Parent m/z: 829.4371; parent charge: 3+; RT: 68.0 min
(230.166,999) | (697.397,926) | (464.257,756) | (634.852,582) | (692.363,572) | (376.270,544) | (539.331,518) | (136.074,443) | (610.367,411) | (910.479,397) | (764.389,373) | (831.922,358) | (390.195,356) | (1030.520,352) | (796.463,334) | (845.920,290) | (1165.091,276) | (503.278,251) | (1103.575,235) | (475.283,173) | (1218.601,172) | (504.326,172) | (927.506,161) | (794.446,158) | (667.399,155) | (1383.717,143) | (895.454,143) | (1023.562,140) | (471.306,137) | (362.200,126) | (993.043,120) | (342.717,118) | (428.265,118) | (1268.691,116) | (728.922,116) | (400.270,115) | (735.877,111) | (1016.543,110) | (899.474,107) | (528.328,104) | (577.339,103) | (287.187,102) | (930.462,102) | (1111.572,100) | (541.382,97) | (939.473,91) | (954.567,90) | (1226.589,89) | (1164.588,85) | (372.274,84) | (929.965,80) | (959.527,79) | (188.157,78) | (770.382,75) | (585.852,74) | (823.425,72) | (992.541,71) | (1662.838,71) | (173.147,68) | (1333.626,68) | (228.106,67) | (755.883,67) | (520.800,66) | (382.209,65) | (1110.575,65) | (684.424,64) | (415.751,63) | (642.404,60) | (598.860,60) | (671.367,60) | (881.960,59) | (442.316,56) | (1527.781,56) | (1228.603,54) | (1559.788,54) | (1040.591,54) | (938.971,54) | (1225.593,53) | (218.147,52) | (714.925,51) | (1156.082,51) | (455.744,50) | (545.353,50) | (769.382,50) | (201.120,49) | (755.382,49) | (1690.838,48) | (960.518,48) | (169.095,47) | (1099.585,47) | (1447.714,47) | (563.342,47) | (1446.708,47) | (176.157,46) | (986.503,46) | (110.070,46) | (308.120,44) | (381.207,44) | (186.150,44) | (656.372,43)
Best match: (+229.16)-GIAGRQDILDDSGYVSAYK(+229.16)
Confidence in the match: 99%
Modified residues: a TMT 6/10/11-plex tag on the N-terminus and a TMT 6/10/11-plex tag on K19 | Formula: C104[13C]8H178N26[15N]2O35 | Calculated monoisotopic mass: 2485.3218 Da | Share of listed intensity explained: 68% | Backbone bonds with an ion: 17 of 18 | Protein: Tubulin polymerization-promoting protein family member 3 (Tppp3, Q9CRB6) | Location: 147-165 | Species: Mus musculus | Order not shown by the fragments: Q6-D7
What each peak is: y1 at 376.270; y2 at 539.331; y3 at 610.367; y4 at 697.397; y5 at 796.463; y6 at 959.527; y7 at 1016.543; y8 at 1103.575; y9 at 1218.601; y10 at 1333.626; y11 at 1446.708; y12 at 1559.788; b1 at 287.187; b2 at 400.270; b3 at 471.306; b4 at 528.328; b5 at 684.424; b5^2 at 342.717; b7 at 927.506; b7^2 at 464.257; b8 at 1040.591; b8^2 at 520.800; b9^2 at 577.339; b10 at 1268.691; b10^2 at 634.852; b11 at 1383.717; b11^2 at 692.363; b12^2 at 735.877; b13 at 1527.781; b13^2 at 764.389; b14 at 1690.838; b14^2 at 845.920; b15^2 at 895.454; b16^2 at 938.971; b5-NH3 at 667.399; b7-NH3 at 910.479; b7-NH3^2 at 455.744; b8-NH3 at 1023.562; b13-H2O^2 at 755.382; b13-NH3^2 at 755.883; b16-H2O^2 at 929.965; b16-NH3^2 at 930.462; a2 at 372.274; a14 at 1662.838; parent-H2O^3 at 823.425; internal SGY at 308.120; immonium Y at 136.074; intact tag at 230.166; b16^2 M+1 at 939.473; y11 M+1 at 1447.714

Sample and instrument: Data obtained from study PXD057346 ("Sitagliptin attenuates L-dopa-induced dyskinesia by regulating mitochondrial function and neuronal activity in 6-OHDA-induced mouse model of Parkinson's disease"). The sample is from Mus musculus. Conditions of this sample: run type: fraction series; material: striatum; mixed conditions: vehicle + L-dopa and sitagliptin + L-dopa; fraction: fraction 11. Enzyme: trypsin. Spectra were acquired by HCD fragmentation; the instrument was Orbitrap Exploris 240.